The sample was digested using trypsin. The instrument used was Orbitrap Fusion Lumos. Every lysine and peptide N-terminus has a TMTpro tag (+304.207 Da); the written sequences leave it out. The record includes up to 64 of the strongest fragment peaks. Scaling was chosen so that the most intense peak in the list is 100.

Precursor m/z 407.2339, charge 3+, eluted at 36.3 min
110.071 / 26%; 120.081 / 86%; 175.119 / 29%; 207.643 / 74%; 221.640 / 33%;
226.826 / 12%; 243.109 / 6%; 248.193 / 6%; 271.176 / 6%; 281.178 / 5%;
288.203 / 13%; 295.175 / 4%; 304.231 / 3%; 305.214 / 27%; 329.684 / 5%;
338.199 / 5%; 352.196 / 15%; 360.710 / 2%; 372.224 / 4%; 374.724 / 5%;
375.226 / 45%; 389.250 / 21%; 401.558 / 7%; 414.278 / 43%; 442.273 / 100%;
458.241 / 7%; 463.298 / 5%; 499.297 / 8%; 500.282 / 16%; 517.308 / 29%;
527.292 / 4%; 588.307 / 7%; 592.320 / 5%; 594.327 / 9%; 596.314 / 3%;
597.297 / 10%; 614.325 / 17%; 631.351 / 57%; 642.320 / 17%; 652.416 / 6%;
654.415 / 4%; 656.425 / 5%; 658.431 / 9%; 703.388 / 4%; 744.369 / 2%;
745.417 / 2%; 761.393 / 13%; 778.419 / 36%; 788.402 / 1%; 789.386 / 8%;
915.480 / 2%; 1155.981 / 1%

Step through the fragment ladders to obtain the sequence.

A neutral mass of 1218.680 Da follows from the precursor at m/z 407.2339 with charge 3+.

Series: y; read from: C-terminus; start: water plus a proton (19.018):
y1 175.119: +156.101 = R
y2 288.203: +113.084 = L/I
y3 389.250: +101.047 = T
y4 517.308: +128.058 = Q
y5 631.351: +114.043 = N
y6 778.419: +147.068 = F
Step from the final y ion to the whole peptide (MH+): 441.27 = H with the terminal +304.21

b ladder (N-terminus first), start = proton (1.007):
b1 442.273: +441.266 = H with the terminal +304.21
b3 703.388: +261.115 = a gap (could be F + N, in either order)

With a calculated mass of 1218.679 Da, HFNQTLR is the matched peptide. Telling L from I takes more than these masses.

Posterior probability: 0.99
Assignments: b1 = 442.27 | imm(F) = 120.08 | y5 = 631.35 | a1 = 414.28 | y6 = 778.42 | b1(2+) = 221.64 | y4 = 517.31 | y1 = 175.12 | whole tag = 305.21 | imm(H) = 110.07 | y3 = 389.25 | y5-NH3 = 614.33 | y4-NH3 = 500.28 | b3(2+) = 352.20 | y6-NH3 = 761.39 | y2 = 288.20 | y4-H2O = 499.30 | precursor-NH3(3+) = 401.56 | y2-NH3 = 271.18 | internal NQ = 243.11 | b2(2+) = 295.18 | y3-NH3 = 372.22 | b3 = 703.39